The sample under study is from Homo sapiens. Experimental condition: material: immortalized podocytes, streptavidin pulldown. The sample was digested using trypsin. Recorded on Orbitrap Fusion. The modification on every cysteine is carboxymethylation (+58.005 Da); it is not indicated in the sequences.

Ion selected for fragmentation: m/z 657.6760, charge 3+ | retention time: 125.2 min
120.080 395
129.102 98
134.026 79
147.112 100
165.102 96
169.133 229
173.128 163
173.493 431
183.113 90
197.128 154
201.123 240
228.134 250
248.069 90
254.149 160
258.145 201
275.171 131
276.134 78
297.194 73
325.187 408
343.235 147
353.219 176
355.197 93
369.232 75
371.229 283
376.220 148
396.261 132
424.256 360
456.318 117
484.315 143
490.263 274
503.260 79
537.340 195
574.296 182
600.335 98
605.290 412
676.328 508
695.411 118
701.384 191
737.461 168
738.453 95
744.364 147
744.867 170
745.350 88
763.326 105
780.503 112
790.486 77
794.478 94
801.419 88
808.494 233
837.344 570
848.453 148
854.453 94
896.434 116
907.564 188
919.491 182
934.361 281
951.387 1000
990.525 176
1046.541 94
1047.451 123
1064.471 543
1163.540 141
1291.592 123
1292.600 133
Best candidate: ISLGLPVGAVINCADNTGAK
Match probability: 0.99
Modifications: only the fixed ones
Chemical formula: C84H143N23O29S
Theoretical neutral mass: 1970.0143 Da
Precursor mass error: -4.1 ppm
Share of listed intensity explained: 72%
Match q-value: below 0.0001
Measured neutral mass: 1970.006 Da
Order not fixed by the main ion series: I1-S2, L3-G4, P6-V7, G18-A19
Peak assignments: 951.387 = y9 | 837.344 = y8 | 1064.471 = y10 | 676.328 = y7 | 605.290 = y6 | 325.187 = internal PVGA | 424.256 = internal PVGAV | 371.229 = b4 | 934.361 = y9-NH3 | 490.263 = y5 | 228.134 = internal IN | 201.123 = b2 | 808.494 = b9 | 169.133 = internal PV-CO | 258.145 = y3-NH3 | 537.340 = internal PVGAVI | 907.564 = b10 | 353.219 = b4-H2O | 744.867 = y15++ isotope | 737.461 = b8 | 173.128 = a2 | 254.149 = internal PVG | 197.128 = internal PV | 376.220 = y4 | 744.364 = y15++ | 343.235 = a4 | 484.315 = b5 | 1163.540 = y11 | 1292.600 = y13 isotope | 275.171 = y3 | 1291.592 = y13 | 1047.451 = y10-NH3 | 456.318 = a5 | 780.503 = a9 | 147.112 = y1 | 129.102 = y1-H2O | 183.113 = b2-H2O | 790.486 = b9-H2O